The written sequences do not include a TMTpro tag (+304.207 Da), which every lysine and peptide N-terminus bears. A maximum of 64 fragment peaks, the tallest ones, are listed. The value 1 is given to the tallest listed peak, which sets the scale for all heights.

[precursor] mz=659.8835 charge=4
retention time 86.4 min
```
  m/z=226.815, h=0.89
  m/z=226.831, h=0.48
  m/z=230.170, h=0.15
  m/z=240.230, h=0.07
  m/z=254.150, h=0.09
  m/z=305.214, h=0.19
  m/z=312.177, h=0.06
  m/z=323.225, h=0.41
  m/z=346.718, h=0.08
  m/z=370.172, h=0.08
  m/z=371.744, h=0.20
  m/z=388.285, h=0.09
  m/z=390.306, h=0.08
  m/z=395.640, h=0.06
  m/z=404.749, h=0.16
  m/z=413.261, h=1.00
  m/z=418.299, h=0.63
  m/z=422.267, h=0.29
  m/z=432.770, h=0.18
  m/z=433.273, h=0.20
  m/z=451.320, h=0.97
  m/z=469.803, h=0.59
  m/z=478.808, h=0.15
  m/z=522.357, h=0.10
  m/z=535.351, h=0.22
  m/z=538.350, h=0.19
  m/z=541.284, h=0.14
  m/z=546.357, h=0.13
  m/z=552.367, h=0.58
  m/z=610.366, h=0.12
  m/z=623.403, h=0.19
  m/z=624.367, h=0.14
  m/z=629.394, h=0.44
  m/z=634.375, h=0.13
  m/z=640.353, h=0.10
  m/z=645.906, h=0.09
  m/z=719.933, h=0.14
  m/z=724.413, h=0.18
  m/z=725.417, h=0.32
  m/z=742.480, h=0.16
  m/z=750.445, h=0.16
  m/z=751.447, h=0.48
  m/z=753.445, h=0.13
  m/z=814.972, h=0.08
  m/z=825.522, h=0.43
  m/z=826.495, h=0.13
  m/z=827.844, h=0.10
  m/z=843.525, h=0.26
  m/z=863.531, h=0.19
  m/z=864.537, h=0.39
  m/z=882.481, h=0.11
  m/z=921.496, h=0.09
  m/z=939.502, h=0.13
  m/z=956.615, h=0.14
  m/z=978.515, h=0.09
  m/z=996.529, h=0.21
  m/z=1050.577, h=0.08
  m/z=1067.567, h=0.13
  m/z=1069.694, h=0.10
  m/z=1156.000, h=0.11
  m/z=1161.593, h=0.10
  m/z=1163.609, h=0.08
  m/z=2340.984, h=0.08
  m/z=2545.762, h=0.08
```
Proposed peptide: LPNITILATGGTIAGGGDSATK
Chance of being right: 0.99
Formula: C103[13C]14H200N26[15N]4O37; Calculated mass: 2635.5042 Da; Precursor error: +0.3 ppm; Bonds covered: 13 of 21; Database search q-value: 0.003; Observed mass: 2635.505 Da
Explained peaks:
451.320 → y1+
552.367 → y2+
623.403 → y3+
882.481 → y6+
939.502 → y7+
996.529 → y8+
1067.567 → y9+
418.299 → b1+
629.394 → b3+
742.480 → b4+
843.525 → b5+
956.615 → b6+
1069.694 → b7+
346.718 → y4-H2O++
921.496 → y7-H2O+
978.515 → y8-H2O+
825.522 → b5-H2O+
826.495 → b5-NH3+
390.306 → a1+
305.214 → tag ion

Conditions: Proteins were cut into peptides with trypsin. Instrument for these spectra: Orbitrap Fusion Lumos.